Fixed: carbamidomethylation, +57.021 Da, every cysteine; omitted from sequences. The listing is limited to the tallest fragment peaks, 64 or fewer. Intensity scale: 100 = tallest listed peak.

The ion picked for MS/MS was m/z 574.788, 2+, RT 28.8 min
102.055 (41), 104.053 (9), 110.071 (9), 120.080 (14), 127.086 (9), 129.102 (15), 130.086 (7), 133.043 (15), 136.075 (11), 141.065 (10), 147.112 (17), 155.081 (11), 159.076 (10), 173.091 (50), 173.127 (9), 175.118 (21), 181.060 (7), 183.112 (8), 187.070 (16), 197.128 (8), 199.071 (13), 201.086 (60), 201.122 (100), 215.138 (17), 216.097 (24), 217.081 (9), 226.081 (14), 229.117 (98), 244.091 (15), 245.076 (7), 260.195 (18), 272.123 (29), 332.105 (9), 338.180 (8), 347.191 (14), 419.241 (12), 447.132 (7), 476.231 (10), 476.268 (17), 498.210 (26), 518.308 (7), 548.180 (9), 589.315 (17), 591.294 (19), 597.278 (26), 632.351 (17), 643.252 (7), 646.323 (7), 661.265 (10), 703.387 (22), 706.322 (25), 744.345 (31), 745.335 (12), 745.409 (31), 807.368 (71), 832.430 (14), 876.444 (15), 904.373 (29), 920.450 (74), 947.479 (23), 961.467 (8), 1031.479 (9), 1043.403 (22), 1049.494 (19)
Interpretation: VEITDDSELK (prob. 99%)
Elemental formula: C48H81N11O21 | Bond coverage: 8 of 9 | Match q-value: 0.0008
Interpreted peaks: 147.112 (y1) | 260.195 (y2) | 476.268 (y4) | 591.294 (y5) | 706.322 (y6) | 807.368 (y7) | 920.450 (y8) | 1049.494 (y9) | 229.117 (b2) | 129.102 (y1-H2O) | 130.086 (y1-NH3) | 1031.479 (y9-H2O) | 201.122 (a2) | 332.105 (internal TDD) | 447.132 (internal DDSE) | 102.055 (imm E)

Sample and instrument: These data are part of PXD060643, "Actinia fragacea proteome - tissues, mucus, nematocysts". Organism of origin: Actinia fragacea. Sample conditions: extract: SDT buffer protein extract, trypsin digest. The peptides result from digestion with trypsin. The instrument in this experiment was Q Exactive HF.